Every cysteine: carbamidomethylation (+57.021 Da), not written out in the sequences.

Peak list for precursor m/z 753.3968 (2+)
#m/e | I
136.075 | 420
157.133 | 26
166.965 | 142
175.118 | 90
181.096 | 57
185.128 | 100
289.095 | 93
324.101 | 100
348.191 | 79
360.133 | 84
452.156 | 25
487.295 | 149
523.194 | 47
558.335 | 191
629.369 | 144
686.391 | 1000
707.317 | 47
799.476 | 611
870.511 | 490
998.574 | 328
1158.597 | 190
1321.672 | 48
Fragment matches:
136.075,Imm-Y
157.133,a2
175.118,y1
185.128,b2
289.095,internal CQ
324.101,internal YC
348.191,b3
360.133,internal CQA
452.156,internal YCQ
487.295,y5
523.194,internal AYCQ
558.335,y6
629.369,y7
686.391,y8
707.317,b6
799.476,y9
870.511,y10
998.574,y11
1158.597,y12
1321.672,y13
Candidates, best first:
#1 LAYCQALGAAGGVVR, probability 99%
Mods: only the fixed ones
Error: -2.0 ppm
Bonds covered: 10 of 14
Protein match: Alcohol dehydrogenase, zinc-containing (PP_1720, Q88M54)
Observed mass: 1504.779 Da
Residues the ladder does not order: L1-A2, G11-V14

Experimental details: The sample material stems from Pseudomonas putida KT2440. The sample: strain: PaW85 (KT2440 isogenic); material: whole cells; genotype: truA deletion; medium: M9 glucose + casamino acids; time: mid-log phase. The proteins had been digested by trypsin. Which instrument? LTQ Orbitrap XL.